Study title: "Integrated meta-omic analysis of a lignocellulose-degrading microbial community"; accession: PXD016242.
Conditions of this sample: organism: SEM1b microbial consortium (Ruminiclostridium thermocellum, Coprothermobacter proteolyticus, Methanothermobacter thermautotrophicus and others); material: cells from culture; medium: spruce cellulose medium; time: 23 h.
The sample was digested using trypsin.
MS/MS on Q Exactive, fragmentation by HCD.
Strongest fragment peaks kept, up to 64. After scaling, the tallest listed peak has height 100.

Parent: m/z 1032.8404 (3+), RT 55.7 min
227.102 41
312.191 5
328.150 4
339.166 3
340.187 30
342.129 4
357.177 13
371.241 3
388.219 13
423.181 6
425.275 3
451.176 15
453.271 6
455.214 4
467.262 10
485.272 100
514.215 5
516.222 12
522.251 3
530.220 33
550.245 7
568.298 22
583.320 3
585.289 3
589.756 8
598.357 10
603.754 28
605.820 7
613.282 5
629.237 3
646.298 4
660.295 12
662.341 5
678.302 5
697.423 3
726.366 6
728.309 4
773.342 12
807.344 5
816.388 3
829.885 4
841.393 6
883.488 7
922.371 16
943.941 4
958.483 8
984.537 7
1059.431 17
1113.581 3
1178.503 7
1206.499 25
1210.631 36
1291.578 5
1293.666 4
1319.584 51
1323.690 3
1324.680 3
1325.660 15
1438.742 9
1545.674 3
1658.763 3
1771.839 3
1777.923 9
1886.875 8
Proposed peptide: C[Pyro-carbamidomethyl]GLHVQEDHFIPEIIDPETGEVLPPGSK - 70%
Fragment assignments: 227.102 internal PE | 328.150 internal PET | 339.166 internal PPGS | 340.187 internal IPE | 342.129 internal DPE | 357.177 internal VQE | 388.219 y4 | 423.181 a4 | 451.176 b4 | 453.271 internal IPEI | 455.214 internal IDPE | 467.262 y5-H2O | 485.272 y5 | 514.215 internal PETGE | 522.251 a5 | 530.220 b9++ | 550.245 b5 | 568.298 internal PEIID | 598.357 y6 | 603.754 b10++ | 605.820 y12++ | 613.282 internal PETGEV | 660.295 b11++ | 678.302 b6 | 697.423 y7 | 773.342 b13++ | 807.344 b7 | 829.885 b14++ | 883.488 y9 | 922.371 b8 | 943.941 b16++ | 984.537 y10 | 1059.431 b9 | 1113.581 y11 | 1178.503 a10 | 1206.499 b10 | 1210.631 y12 | 1319.584 b11 | 1325.660 y13 | 1438.742 y14 | 1545.674 b13 | 1658.763 b14 | 1771.839 b15 | 1777.923 y17 | 1886.875 b16